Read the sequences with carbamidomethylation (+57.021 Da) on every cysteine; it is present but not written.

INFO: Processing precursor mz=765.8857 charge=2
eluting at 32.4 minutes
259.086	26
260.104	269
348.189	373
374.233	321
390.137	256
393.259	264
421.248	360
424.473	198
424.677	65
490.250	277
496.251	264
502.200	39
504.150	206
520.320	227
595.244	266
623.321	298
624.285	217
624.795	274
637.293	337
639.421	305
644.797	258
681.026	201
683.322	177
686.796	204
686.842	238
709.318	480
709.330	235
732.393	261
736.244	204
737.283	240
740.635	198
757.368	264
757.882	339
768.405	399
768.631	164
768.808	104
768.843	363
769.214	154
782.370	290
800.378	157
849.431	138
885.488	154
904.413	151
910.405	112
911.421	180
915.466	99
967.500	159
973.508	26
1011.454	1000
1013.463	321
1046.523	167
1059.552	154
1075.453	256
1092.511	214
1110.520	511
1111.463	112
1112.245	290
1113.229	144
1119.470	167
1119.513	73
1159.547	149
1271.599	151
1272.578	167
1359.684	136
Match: IGLHVTEYEDNLK, good, 90%
Mods: none
Calculated mass: 1529.7726 Da
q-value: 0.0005
Observed mass: 1529.757 Da
Order not shown by the fragments: I1-L3, E7-D10, N11-K13
Peak identities:
ion	m/z
y3	374.233
y7	910.405
y8	1011.454
y9	1110.520
y10^2	624.285
b4	421.248
b5	520.320
y9-18	1092.511
b7-18	732.393
a4	393.259
prec-17^2	757.368

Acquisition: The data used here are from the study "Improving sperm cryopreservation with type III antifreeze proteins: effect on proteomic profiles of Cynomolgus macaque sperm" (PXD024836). Protease: trypsin. Spectra from timsTOF Pro.